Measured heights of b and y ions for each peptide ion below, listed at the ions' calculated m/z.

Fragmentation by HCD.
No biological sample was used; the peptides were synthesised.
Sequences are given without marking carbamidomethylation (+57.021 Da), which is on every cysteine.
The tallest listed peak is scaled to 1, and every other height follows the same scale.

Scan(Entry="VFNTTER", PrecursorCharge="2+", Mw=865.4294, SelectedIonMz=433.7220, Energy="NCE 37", peaks=[(175.119,0.470,"y1"),(247.144,0.090,"b2"),(304.162,0.080,"y2"),(361.187,0.010,"b3"),(405.209,0.130,"y3"),(462.235,0.010,"b4"),(506.257,0.260,"y4"),(620.300,1.000,"y5"),(767.368,0.460,"y6")])

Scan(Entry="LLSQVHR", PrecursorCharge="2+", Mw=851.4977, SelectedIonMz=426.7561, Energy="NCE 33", peaks=[(175.119,0.140,"y1"),(227.175,0.100,"b2"),(312.178,0.090,"y2"),(313.672,0.100,"y5 2+"),(370.214,0.070,"y6 2+"),(411.246,0.140,"y3"),(539.305,0.130,"y4"),(626.337,1.000,"y5"),(739.421,0.200,"y6")])

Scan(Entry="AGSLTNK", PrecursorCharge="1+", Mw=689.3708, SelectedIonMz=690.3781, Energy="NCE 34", peaks=[(129.066,0.030,"b2"),(147.113,0.190,"y1"),(216.098,0.560,"b3"),(261.156,0.880,"y2"),(329.182,0.160,"b4"),(362.203,1.000,"y3"),(430.230,0.220,"b5"),(475.287,0.190,"y4"),(544.273,0.080,"b6"),(562.320,0.170,"y5"),(619.341,0.100,"y6")])

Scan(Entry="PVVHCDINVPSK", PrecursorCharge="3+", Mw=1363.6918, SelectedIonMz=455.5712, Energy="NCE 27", peaks=[(147.113,0.150,"y1"),(197.128,0.150,"b2"),(217.132,0.120,"b4 2+"),(234.145,0.160,"y2"),(296.197,0.030,"b3"),(297.147,0.080,"b5 2+"),(331.198,1.000,"y3"),(354.660,0.840,"b6 2+"),(411.202,0.120,"b7 2+"),(430.266,0.170,"y4"),(433.256,0.150,"b4"),(466.729,0.130,"y8 2+"),(468.224,0.520,"b8 2+"),(517.758,0.090,"b9 2+"),(535.258,0.400,"y9 2+"),(544.309,0.330,"y5"),(584.793,0.470,"y10 2+"),(593.286,0.030,"b5"),(634.327,0.510,"y11 2+"),(657.393,0.180,"y6"),(708.313,0.300,"b6"),(772.420,0.150,"y7"),(821.397,0.130,"b7"),(932.451,0.210,"y8"),(935.440,0.300,"b8"),(1034.509,0.090,"b9"),(1069.510,0.030,"y9")])

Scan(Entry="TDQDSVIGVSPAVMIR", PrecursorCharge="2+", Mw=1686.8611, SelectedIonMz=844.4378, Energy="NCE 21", peaks=[(175.119,0.052,"y1"),(217.082,0.026,"b2"),(288.203,0.039,"y2"),(345.140,0.065,"b3"),(419.243,0.143,"y3"),(460.167,0.091,"b4"),(518.312,0.013,"y4"),(547.199,0.078,"b5"),(646.268,0.312,"b6"),(686.402,0.299,"y6"),(736.401,0.026,"y14 2+"),(759.352,0.312,"b7"),(773.434,0.779,"y7"),(816.373,0.104,"b8"),(872.502,0.169,"y8"),(915.442,0.208,"b9"),(929.524,1.000,"y9"),(1002.474,0.104,"b10"),(1042.608,0.753,"y10"),(1141.676,0.078,"y11"),(1228.708,0.052,"y12"),(1269.632,0.039,"b13"),(1343.735,0.039,"y13")])

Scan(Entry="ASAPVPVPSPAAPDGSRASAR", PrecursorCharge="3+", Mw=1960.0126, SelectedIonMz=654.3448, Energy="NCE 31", peaks=[(175.119,0.010,"y1"),(327.166,0.050,"b4"),(352.694,0.030,"y7 2+"),(426.235,0.040,"b5"),(578.297,0.100,"y12 2+"),(621.813,0.030,"y13 2+"),(670.339,0.750,"y14 2+"),(704.380,0.050,"y7"),(719.873,0.040,"y15 2+"),(768.400,1.000,"y16 2+"),(817.934,0.040,"y17 2+"),(866.460,0.120,"y18 2+")])

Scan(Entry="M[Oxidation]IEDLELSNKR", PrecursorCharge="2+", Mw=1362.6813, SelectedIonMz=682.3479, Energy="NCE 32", peaks=[(175.119,0.170,"y1"),(261.127,0.340,"b2"),(303.214,0.040,"y2"),(390.169,0.230,"b3"),(417.257,0.070,"y3"),(430.253,0.040,"y7 2+"),(487.767,0.040,"y8 2+"),(504.289,0.300,"y4"),(505.196,0.240,"b4"),(552.288,0.180,"y9 2+"),(608.830,0.060,"y10 2+"),(617.373,0.410,"y5"),(618.280,0.030,"b5"),(746.416,0.510,"y6"),(747.323,0.030,"b6"),(859.500,0.410,"y7"),(974.527,0.620,"y8"),(1103.569,1.000,"y9"),(1216.653,0.080,"y10")])

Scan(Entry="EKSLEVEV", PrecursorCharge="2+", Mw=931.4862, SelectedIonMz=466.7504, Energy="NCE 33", peaks=[(118.086,1.000,"y1"),(247.129,0.101,"y2"),(258.145,0.174,"b2"),(345.177,0.101,"b3"),(458.261,0.087,"b4"),(587.304,0.246,"b5"),(686.372,0.217,"b6"),(815.415,0.087,"b7")])

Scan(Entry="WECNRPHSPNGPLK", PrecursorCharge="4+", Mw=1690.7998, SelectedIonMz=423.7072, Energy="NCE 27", peaks=[(147.113,0.648,"y1"),(179.128,0.041,"y3 2+"),(260.197,0.122,"y2"),(313.187,0.716,"y6 2+"),(356.703,0.176,"y7 2+"),(357.250,0.176,"y3"),(414.271,0.419,"y4"),(426.853,0.068,"b10 3+"),(445.860,0.068,"b11 3+"),(459.567,0.216,"y12 3+"),(490.711,0.189,"b7 2+"),(502.581,1.000,"y13 3+"),(515.905,0.081,"b13 3+"),(528.314,0.284,"y5"),(534.227,0.176,"b8 2+"),(551.809,0.041,"y10 2+"),(582.754,0.095,"b9 2+"),(608.831,0.162,"y11 2+"),(625.367,0.716,"y6"),(668.286,0.338,"b11 2+"),(688.846,0.081,"y12 2+"),(712.399,0.108,"y7")])

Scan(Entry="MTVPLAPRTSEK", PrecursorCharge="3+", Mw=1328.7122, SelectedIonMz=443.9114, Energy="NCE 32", peaks=[(147.113,0.060,"y1"),(233.095,0.130,"b2"),(359.198,0.020,"y6 2+"),(394.717,0.050,"y7 2+"),(451.259,0.060,"y8 2+"),(499.785,1.000,"y9 2+"),(549.319,0.060,"y10 2+"),(717.389,0.280,"y6"),(788.426,0.380,"y7"),(901.510,0.210,"y8"),(998.563,0.170,"y9")])

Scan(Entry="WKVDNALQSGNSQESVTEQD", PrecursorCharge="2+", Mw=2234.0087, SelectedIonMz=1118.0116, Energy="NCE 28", peaks=[(262.103,1.000,"y2"),(315.182,0.220,"b2"),(391.146,0.110,"y3"),(414.250,0.160,"b3"),(492.194,0.480,"y4"),(529.277,0.100,"b4"),(591.262,0.120,"y5"),(678.294,0.100,"y6"),(714.357,0.200,"b6"),(827.441,0.370,"b7"),(922.942,0.150,"b17 2+"),(955.500,0.590,"b8"),(1042.532,0.290,"b9"),(1051.493,0.150,"b19 2+"),(1099.553,0.130,"b10"),(1213.596,0.240,"b11"),(1280.524,0.120,"y12"),(1300.628,0.110,"b12"),(1428.687,0.100,"b13"),(1557.729,0.190,"b14"),(1743.830,0.330,"b16"),(1973.920,0.090,"b18")])